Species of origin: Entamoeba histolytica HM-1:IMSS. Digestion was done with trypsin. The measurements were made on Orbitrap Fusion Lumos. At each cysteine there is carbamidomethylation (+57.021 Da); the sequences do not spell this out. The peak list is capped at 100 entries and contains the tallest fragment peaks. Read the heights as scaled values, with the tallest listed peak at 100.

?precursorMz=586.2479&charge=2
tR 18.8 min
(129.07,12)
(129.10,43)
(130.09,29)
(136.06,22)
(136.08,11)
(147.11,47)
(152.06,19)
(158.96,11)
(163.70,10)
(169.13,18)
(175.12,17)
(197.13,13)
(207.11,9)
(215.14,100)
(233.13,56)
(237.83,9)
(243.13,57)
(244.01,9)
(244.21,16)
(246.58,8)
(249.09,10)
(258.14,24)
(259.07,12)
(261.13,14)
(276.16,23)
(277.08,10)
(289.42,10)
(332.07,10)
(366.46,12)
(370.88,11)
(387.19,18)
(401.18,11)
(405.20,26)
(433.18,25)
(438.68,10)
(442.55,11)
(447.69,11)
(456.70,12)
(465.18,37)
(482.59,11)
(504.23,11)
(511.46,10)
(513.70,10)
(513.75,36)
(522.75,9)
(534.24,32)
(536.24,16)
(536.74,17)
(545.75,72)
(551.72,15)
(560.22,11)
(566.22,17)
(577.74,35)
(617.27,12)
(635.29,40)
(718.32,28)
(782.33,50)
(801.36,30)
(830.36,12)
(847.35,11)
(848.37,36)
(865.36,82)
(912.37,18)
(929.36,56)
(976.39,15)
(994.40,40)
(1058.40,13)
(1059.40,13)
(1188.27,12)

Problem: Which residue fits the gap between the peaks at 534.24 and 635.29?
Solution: Spacing 101.05 -> threonine (T), residue mass 101.05.

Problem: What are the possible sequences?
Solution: LEM(+15.99)M(+15.99)TEEEK (almost certain)

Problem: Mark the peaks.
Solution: 129.10 -> y1-H2O, 130.09 -> y1-NH3, 147.11 -> y1, 215.14 -> a2, 243.13 -> b2, 258.14 -> y2-H2O, 276.16 -> y2, 387.19 -> y3-H2O, 405.20 -> y3, 433.18 -> y7-CH4SO++, 465.18 -> y7++, 534.24 -> y4, 617.27 -> y5-H2O, 635.29 -> y5, 718.32 -> y6-CH4SO, 782.33 -> y6, 865.36 -> y7-CH4SO, 929.36 -> y7, 994.40 -> y8-CH4SO, 1058.40 -> y8, 1059.40 -> y8 isotope

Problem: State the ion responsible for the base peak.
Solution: You are looking at a2 at m/z 215.14, which corresponds to the first 2 residues (LE), charge 1+, minus CO.

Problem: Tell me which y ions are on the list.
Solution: y1, y2, y3, y4, y5, y6, y7 and y8.

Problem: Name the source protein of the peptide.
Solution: HMG box domain-containing protein (EHI_016350, C4M3V7), residues 35 to 43.